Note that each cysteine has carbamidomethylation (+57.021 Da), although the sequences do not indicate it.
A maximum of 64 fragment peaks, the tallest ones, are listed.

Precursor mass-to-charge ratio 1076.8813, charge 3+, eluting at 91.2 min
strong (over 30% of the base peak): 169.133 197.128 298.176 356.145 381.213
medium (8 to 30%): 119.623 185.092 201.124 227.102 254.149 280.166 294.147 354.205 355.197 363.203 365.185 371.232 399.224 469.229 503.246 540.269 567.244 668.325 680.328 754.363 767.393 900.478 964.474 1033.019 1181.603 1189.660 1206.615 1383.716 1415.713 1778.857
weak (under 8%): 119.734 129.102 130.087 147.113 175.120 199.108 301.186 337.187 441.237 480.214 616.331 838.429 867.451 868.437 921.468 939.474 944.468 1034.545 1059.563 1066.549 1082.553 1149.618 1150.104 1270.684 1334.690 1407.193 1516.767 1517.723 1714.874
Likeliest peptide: PVTTPEEIAQVATISANGDKEIGNIISDAM(+15.99)K, near certain
Mods: oxidation on M30; Formula: C137H230N36O51S; Intensity explained: 75%; Backbone bonds with an ion: 16 of 30; Protein match: 60 kDa heat shock protein, mitochondrial (HSPD1, P10809); Residues: 161-191; Taxon: Homo sapiens; Measured neutral mass: 3227.622 Da; Order taken from the database: P1-V2, P5-E7, A9-Q10, V11-I14, S15-D19, E21-I22, G23-I25
Fragment annotation:
129.102 y1-H2O
130.087 y1-NH3
147.113 y1
169.133 a2
197.128 b2
199.108 int(TP)
201.124 int(VT)
227.102 int(PE)
280.166 b3-H2O
294.147 y2
298.176 b3
301.186 y3-CH4SO
356.145 int(PEE)
365.185 y3
381.213 b4-H2O
399.224 b4
469.229 int(PEEI)
480.214 y4
503.246 y5-CH4SO
540.269 int(PEEIA)
567.244 y5
616.331 y6-CH4SO
668.325 int(PEEIAQ)
680.328 y6
754.363 b7
867.451 b8
900.478 y9-CH4SO
964.474 y9
1059.563 y10-H2O
1066.549 b10
1181.603 y23 2+
1206.615 y11
1334.690 y12
1383.716 y27-CH4SO 2+
1407.193 y27-NH3 2+
1415.713 y27 2+
1516.767 y29 2+
1778.857 y17

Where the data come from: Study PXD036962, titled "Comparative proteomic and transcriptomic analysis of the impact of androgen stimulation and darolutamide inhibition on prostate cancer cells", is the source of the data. The sample was prepared from Homo sapiens. Sample conditions: strain: VCaP; material: prostate cancer cell line. The enzyme used for digestion was trypsin. Acquisition: HCD on Q Exactive Plus.